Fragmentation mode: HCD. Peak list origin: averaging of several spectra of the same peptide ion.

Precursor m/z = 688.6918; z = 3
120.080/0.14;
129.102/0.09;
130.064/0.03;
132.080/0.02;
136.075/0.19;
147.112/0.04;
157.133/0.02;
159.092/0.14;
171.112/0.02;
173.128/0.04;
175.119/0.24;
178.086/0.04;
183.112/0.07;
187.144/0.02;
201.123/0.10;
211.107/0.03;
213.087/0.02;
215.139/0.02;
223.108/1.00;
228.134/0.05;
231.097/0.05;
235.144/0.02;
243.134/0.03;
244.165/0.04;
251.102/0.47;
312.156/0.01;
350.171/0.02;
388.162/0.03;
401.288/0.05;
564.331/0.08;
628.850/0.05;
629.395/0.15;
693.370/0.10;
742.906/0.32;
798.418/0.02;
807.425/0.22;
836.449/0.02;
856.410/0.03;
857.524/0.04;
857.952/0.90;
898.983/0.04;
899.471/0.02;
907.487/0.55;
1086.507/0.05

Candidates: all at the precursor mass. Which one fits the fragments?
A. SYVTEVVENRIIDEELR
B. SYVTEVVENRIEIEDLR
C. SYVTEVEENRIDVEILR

C. Matches (b and y ions) = 8 for A, 8 for B and 12 for C.

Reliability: 99%
Peak labels: 136.075 [imm. Y], 173.128 [int. VT-CO], 175.119 [y1], 183.112 [int. VT-H2O], 201.123 [int. VT], 213.087 [int. TE-H2O], 215.139 [int. EI-CO], 223.108 [a2], 231.097 [int. TE], 243.134 [int. EI], 251.102 [b2], 350.171 [b3], 401.288 [y3], 564.331 [y9^2+], 628.850 [y10^2+], 629.395 [y5], 693.370 [y11^2+], 742.906 [y12^2+], 798.418 [y13-H2O^2+], 807.425 [y13^2+], 857.952 [y14^2+], 898.983 [y15-NH3^2+], 899.471 [y15-NH3^2+ isotope], 907.487 [y15^2+]